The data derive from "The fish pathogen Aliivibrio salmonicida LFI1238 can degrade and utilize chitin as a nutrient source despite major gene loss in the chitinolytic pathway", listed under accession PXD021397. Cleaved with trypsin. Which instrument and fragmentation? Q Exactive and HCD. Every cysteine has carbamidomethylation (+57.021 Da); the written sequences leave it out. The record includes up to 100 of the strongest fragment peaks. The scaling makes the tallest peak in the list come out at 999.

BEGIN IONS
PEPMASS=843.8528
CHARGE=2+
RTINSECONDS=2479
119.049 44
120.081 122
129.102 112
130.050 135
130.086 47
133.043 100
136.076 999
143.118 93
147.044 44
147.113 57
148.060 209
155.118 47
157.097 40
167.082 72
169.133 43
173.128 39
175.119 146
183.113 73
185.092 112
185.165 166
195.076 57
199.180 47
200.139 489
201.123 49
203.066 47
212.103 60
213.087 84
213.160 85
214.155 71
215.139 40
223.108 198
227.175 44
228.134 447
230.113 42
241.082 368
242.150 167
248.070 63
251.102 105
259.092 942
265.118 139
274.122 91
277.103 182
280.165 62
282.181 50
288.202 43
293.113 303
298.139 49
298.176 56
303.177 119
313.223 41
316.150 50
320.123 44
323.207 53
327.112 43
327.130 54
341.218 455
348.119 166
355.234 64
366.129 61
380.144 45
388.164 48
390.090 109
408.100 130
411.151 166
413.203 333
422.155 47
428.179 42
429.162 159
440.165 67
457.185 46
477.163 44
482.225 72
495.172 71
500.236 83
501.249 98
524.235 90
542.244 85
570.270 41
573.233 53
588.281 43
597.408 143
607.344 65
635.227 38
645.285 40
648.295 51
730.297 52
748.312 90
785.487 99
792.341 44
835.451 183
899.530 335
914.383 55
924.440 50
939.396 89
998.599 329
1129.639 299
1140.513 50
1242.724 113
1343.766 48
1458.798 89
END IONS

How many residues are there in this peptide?
The peptide has 14 residues.

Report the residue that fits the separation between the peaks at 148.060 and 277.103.
That is a gap of 129.043, so it matches glutamate (E) (residue mass 129.043).

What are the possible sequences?
NLICSCPSIDSYEE (confidence 99%)

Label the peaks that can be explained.
- 148.06: y1
- 277.10: y2
- 440.17: y3
- 939.40: y8
- 228.13: b2
- 341.22: b3
- 501.25: b4
- 588.28: b5
- 748.31: b6
- 130.05: y1-H2O
- 259.09: y2-H2O
- 422.16: y3-H2O
- 323.21: b3-H2O
- 570.27: b5-H2O
- 730.30: b6-H2O
- 914.38: b8-H2O
- 200.14: a2
- 313.22: a3
- 280.17: internal PSI-H2O
- 298.14: internal SID-H2O
- 298.18: internal PSI
- 316.15: internal SID
- 348.12: internal DSY-H2O
- 366.13: internal DSY
- 380.14: internal SYE
- 390.09: internal CSC-H2O
- 408.10: internal CSC
- 413.20: internal PSID
- 495.17: internal DSYE
- 500.24: internal PSIDS
- 133.04: imm. C(cam)
- 136.08: imm. Y